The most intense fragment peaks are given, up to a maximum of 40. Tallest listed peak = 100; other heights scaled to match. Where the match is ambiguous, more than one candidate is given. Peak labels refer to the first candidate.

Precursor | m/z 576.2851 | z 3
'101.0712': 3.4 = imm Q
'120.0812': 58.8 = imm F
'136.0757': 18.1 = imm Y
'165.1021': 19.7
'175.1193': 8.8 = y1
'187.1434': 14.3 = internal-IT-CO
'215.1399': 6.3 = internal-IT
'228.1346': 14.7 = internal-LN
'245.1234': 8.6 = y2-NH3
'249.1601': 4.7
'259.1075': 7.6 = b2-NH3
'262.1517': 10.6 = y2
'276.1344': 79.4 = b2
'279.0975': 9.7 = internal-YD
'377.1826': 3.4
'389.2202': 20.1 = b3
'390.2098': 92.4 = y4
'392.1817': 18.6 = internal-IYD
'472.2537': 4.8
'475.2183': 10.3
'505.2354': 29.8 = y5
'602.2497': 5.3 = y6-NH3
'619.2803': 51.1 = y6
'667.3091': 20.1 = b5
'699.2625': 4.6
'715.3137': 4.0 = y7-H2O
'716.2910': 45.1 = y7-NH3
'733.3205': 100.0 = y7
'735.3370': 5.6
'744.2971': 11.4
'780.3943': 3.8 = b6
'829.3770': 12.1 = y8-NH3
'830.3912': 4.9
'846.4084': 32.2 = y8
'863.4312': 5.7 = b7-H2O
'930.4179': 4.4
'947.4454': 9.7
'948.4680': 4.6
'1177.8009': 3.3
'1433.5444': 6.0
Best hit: FQIYDITLNNN[Deamidated]GASR (confidence 0.99)
Modified residues: deamidation on N11; Molecular formula: C75H115N21O26; Error: +0.7 ppm; Taxon: Acanthamoeba castellanii; Order not shown by the fragments: F1-Q2, Y4-D5, G12-A13

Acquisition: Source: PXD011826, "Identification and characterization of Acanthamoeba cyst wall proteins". The analysed material came from Acanthamoeba castellanii str. Neff. Proteomic identification of cyst wall proteins of Acanthamoeba castellanii from purified mature cyst walls. Biological replicates were digested in solution or in gel with trypsin or chymotrypsin and analysed by LC-MS/MS to identify lectin families. Sample details: strain: Neff; material: purified mature cyst walls. Proteins were subjected to digestion with trypsin.